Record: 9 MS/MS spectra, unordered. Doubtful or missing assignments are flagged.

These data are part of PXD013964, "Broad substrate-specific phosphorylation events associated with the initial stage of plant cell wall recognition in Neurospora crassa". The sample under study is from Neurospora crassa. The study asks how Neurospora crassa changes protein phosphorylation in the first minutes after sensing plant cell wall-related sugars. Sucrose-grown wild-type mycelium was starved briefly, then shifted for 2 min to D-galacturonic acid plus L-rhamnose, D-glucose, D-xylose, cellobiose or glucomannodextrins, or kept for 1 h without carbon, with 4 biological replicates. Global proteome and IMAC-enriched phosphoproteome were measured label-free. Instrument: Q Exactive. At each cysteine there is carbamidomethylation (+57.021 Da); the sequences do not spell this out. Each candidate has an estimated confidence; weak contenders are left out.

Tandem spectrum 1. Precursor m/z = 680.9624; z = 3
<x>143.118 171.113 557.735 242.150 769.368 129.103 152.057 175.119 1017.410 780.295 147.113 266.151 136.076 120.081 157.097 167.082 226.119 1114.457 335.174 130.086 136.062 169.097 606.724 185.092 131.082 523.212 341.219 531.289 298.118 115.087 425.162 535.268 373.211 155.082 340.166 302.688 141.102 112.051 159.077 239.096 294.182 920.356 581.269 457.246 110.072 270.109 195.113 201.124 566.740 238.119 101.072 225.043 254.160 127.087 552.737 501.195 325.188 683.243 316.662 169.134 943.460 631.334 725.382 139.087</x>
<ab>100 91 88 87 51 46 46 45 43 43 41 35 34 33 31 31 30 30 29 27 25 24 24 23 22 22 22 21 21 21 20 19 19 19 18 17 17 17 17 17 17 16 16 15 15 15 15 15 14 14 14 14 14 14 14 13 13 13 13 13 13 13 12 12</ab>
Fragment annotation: none
Putative peptide: unassigned

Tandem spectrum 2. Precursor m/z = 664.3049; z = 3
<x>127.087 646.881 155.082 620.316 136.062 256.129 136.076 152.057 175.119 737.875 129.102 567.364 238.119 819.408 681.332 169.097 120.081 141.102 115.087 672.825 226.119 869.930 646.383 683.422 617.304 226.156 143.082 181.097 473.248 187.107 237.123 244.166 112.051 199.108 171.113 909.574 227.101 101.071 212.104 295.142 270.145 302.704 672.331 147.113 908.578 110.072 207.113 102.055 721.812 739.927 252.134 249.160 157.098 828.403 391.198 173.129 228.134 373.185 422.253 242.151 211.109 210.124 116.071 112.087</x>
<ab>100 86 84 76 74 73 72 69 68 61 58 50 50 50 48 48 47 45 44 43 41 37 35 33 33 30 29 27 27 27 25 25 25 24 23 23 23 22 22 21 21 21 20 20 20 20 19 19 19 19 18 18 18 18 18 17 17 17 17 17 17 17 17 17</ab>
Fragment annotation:
* 175.119 = y1
* 473.248 = y5
* 620.316 = y6
* 155.082 = b2
* 256.129 = b3
* 617.304 = y12-H3PO4²⁺
* 681.332 = y13-H3PO4²⁺
* 721.812 = y13-NH3²⁺
* 737.875 = y14-H3PO4²⁺
* 819.408 = y15-H3PO4²⁺
* 869.930 = y16-H3PO4²⁺
* 238.119 = b3-H2O
* 127.087 = a2
* 228.134 = a3
* 169.097 = int VS-H2O
* 171.113 = int PT-CO
* 181.097 = int PT-H2O
* 187.107 = int VS
* 199.108 = int PT
* 212.104 = int GGP
* 242.151 = int IQ
* 101.071 = immonium Q
* 112.087 = immonium R-NH3
* 120.081 = immonium F
* 136.076 = immonium Y
Putative peptide: GPTYIQS(ph)VSRSDFGGPSR
ID confidence: uncertain
Alternative assignments: GPTYIQSVSRS(ph)DFGGPSR (outside chance); GPTYIQSVS(ph)RSDFGGPSR (outside chance)

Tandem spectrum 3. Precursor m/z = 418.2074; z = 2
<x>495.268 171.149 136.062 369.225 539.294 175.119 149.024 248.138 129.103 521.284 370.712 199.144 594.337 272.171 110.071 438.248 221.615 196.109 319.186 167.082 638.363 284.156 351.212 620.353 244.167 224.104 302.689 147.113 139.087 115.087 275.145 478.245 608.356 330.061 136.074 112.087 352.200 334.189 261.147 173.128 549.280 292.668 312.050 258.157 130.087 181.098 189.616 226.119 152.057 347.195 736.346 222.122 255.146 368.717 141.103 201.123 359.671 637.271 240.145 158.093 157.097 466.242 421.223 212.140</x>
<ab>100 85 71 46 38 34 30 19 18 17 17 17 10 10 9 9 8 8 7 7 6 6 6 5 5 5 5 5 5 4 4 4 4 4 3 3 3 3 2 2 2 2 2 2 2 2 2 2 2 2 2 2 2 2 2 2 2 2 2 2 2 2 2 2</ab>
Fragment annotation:
* 175.119 = y1
* 272.171 = y2
* 369.225 = y3
* 637.271 = y5
* 736.346 = y6
* 199.144 = b2
* 158.093 = y1-NH3
* 255.146 = y2-NH3
* 351.212 = y3-H2O
* 352.200 = y3-NH3
* 438.248 = y4-H3PO4
* 539.294 = y5-H3PO4
* 638.363 = y6-H3PO4
* 359.671 = y6-H2O²⁺
* 171.149 = a2
* 112.087 = immonium R-NH3
Putative peptide: VVTS(ph)PPR
ID confidence: probable
Alternative assignments: VVT(ph)SPPR (outside chance)
Theoretical neutral mass: 834.4001 Da | Error: +0.2 ppm

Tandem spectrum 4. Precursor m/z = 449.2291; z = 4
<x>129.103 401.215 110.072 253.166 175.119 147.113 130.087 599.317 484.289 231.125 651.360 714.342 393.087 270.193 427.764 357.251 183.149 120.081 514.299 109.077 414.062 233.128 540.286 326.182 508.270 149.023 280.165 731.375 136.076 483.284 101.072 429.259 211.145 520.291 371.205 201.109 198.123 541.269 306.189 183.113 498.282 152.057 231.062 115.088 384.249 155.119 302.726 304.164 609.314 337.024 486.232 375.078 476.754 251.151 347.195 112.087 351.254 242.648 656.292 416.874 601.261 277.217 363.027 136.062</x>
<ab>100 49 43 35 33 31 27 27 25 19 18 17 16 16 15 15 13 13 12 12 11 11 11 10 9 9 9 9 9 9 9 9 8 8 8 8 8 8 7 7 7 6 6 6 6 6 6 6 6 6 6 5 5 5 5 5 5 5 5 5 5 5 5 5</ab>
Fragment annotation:
* 147.113 = y1
* 357.251 = y3
* 476.754 = y8²⁺
* 270.193 = b2
* 484.289 = b4
* 242.648 = b4²⁺
* 599.317 = b5
* 714.342 = b6
* 129.103 = y1-H2O
* 130.087 = y1-NH3
* 384.249 = y7-H3PO4²⁺
* 427.764 = y8-H3PO4²⁺
* 253.166 = b2-NH3
* 351.254 = b3-H2O
* 371.205 = int RVD
* 429.259 = int SGRK
* 486.232 = int RVDD
* 101.072 = immonium Q
* 112.087 = immonium R-NH3
Putative peptide: LRVDDDQSGRKS(ph)PLK
ID confidence: probable
Theoretical neutral mass: 1792.8833 Da | Error: +2.2 ppm

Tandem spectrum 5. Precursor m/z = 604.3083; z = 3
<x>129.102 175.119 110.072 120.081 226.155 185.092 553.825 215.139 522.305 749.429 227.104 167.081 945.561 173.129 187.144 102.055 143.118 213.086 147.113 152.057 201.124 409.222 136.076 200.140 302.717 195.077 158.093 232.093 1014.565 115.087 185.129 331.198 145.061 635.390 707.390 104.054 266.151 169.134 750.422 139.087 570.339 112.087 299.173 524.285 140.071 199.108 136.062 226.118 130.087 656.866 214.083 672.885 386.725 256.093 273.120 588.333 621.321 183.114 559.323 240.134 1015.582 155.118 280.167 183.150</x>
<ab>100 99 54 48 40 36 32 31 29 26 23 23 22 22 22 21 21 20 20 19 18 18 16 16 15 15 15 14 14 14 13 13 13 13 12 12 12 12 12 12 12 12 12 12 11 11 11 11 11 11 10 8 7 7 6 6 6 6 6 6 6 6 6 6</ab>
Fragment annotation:
* 175.119 = y1
* 409.222 = y3
* 522.305 = y4
* 635.390 = y5
* 749.429 = y6
* 945.561 = y8
* 145.061 = b2
* 232.093 = b3
* 158.093 = y1-NH3
* 1014.565 = y9-H3PO4
* 214.083 = b3-H2O
* 102.055 = immonium E
* 112.087 = immonium R-NH3
* 120.081 = immonium F
* 750.422 = y6 isotope
* 1015.582 = y9-H3PO4 isotope
Putative peptide: SGSLEPKS(ph)PVNILSFR
ID confidence: probable
Theoretical neutral mass: 1809.9026 Da | Error: +0.3 ppm

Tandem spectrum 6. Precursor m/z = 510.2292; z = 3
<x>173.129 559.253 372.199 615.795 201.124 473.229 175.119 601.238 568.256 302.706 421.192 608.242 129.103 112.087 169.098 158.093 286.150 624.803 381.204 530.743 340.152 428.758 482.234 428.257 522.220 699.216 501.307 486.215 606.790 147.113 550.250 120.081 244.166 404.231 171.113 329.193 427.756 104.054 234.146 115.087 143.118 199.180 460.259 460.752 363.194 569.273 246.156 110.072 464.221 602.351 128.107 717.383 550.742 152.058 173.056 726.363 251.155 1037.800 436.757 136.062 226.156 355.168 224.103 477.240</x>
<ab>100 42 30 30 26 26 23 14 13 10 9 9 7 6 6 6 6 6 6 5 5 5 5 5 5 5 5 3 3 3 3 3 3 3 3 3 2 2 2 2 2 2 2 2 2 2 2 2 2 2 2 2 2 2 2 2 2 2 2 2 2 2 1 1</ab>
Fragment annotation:
* 175.119 = y1
* 246.156 = y2
* 381.204 = y8²⁺
* 522.220 = y10²⁺
* 608.242 = y12²⁺
* 201.124 = b2
* 158.093 = y1-NH3
* 372.199 = y8-H2O²⁺
* 530.743 = y11-H3PO4²⁺
* 559.253 = y12-H3PO4²⁺
* 615.795 = y13-H3PO4²⁺
* 173.129 = a2
* 143.118 = int IG-CO
* 171.113 = int IG
* 173.056 = int GD
* 112.087 = immonium R-NH3
Putative peptide: SLIGDS(ph)DGGRSASAR
ID confidence: favoured
Alternative assignments: SLIGDSDGGRS(ph)ASAR (outside chance); SLIGDSDGGRSAS(ph)AR (outside chance)

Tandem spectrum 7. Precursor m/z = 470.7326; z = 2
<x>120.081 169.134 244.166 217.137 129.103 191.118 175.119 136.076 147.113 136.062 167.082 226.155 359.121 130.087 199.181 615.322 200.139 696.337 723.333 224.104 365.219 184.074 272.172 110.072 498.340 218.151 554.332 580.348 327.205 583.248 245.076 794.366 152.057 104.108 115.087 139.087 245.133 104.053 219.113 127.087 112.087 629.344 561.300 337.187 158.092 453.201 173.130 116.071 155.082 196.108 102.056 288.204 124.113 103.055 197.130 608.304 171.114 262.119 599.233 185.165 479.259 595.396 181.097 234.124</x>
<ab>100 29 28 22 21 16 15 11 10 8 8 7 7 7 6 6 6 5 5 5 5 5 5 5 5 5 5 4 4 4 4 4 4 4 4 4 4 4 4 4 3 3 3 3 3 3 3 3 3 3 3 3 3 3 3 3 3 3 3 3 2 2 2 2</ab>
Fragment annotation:
* 147.113 = y1
* 244.166 = y2
* 583.248 = y5
* 696.337 = y6
* 245.133 = b2
* 794.366 = b7
* 129.103 = y1-H2O
* 130.087 = y1-NH3
* 226.155 = y2-H2O
* 327.205 = y3-H3PO4
* 217.137 = a2
* 104.053 = immonium M
Putative peptide: IMLGTT(ph)PK
ID confidence: probable
Alternative assignments: IMLGT(ph)TPK (outside chance)
Theoretical neutral mass: 939.4501 Da | Error: +0.6 ppm

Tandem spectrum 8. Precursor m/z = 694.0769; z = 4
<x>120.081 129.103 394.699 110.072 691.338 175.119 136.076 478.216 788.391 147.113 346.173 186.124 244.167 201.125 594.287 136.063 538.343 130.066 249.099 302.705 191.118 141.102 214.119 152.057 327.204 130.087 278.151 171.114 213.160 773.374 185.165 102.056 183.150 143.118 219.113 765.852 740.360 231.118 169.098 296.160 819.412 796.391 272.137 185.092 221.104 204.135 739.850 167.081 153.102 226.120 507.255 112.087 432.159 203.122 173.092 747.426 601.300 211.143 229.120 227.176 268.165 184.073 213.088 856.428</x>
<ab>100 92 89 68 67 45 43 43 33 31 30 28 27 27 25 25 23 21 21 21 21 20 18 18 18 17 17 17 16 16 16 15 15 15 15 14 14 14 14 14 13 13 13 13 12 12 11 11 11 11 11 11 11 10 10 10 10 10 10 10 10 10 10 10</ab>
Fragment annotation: none
Putative peptide: not identified

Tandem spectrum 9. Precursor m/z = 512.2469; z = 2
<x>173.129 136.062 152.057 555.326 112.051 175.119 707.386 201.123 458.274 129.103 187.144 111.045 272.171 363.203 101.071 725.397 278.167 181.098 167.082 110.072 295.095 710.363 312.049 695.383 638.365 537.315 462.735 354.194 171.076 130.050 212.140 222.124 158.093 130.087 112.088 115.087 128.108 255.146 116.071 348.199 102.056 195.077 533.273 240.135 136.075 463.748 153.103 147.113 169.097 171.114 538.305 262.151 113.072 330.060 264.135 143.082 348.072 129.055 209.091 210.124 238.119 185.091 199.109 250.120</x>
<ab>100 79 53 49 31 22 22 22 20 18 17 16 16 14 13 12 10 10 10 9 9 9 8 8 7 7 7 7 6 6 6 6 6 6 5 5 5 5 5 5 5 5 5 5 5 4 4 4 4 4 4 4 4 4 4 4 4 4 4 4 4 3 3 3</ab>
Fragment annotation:
* 175.119 = y1
* 262.151 = y2
* 458.274 = y4
* 555.326 = y5
* 278.167 = y5²⁺
* 201.123 = b2
* 158.093 = y1-NH3
* 537.315 = y5-H2O
* 638.365 = y6-H3PO4
* 725.397 = y7-H3PO4
* 363.203 = y7-H3PO4²⁺
* 173.129 = a2
* 112.088 = immonium R-NH3
Putative peptide: TVST(ph)PPVSR
ID confidence: probable
Alternative assignments: TVS(ph)TPPVSR (outside chance)
Theoretical neutral mass: 1022.4798 Da | Error: -0.5 ppm